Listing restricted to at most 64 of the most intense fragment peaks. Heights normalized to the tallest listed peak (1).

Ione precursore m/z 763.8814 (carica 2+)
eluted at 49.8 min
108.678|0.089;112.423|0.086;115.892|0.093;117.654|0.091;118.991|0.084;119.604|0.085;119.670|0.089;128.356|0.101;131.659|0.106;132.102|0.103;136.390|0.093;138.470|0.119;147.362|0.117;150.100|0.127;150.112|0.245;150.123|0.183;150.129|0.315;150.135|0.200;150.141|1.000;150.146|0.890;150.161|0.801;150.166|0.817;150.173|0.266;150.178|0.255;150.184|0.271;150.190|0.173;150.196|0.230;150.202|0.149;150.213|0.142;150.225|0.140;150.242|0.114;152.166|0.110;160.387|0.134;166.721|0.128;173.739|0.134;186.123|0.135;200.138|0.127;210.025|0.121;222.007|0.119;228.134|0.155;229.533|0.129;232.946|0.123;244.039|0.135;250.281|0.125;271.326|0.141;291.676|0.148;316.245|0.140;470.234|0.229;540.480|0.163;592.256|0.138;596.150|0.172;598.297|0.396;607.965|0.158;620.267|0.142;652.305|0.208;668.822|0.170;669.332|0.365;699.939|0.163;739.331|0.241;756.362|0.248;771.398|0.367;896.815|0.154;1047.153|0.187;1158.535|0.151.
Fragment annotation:
a2	200.138
b2	228.134
b4	470.234
b5	598.297
b6-NH3	652.305
b6	669.332
b7-NH3	739.331
b7	756.362
y9	771.398
Proposed peptide: NLNQQASPLNSAGGVG, probability 85%
PTMs: none
Monoisotopic mass: 1525.7485 Da
Intensity explained: 18%
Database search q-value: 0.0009
Protein match: Multimerin-1 (MMRN1, F7A1S2)
Residues: 149-164
Measured neutral mass: 1525.748 Da
Specificity: one end was not made by the enzyme
Order not fixed by the main ion series: N1-L2, N3-Q4, P8-G16

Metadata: The specimen is from Equus caballus. Sample details: material: pregnant mare serum gonadotropin product; product: company C. The protease here was trypsin. Instrument of acquisition: Q Exactive.